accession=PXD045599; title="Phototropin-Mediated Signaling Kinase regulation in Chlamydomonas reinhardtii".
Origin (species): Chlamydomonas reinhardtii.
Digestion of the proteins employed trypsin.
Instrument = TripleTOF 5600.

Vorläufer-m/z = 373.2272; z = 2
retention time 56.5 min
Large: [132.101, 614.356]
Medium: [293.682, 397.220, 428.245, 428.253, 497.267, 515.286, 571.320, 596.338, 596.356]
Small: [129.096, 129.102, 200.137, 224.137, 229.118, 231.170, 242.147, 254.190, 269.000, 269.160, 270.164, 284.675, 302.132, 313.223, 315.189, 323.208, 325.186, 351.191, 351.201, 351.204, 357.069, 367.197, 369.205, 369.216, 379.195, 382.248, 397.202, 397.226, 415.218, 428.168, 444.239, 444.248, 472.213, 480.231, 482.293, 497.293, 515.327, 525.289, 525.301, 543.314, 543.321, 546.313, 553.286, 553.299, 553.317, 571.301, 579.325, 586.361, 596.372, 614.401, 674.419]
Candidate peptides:
  AKLDSVL (prob. 0.98)
PTMs: none
Chemical formula: C33H60N8O11
Calculated monoisotopic mass: 744.4382 Da
Precursor mass error: +2.3 ppm
Source protein: Oxygen-evolving enhancer protein 3, chloroplastic (PSBQ, P12852)
Specificity: one end was not made by the enzyme
Annotated peaks:
  132.101 y1
  231.170 y2
  546.313 y5
  674.419 y6
  200.137 b2
  313.223 b3
  428.253 b4
  515.286 b5
  614.356 b6
  415.218 y4-H2O
  497.267 b5-H2O
  596.338 b6-H2O
  229.118 int LD
  302.132 int DSV
  444.248 int KLDS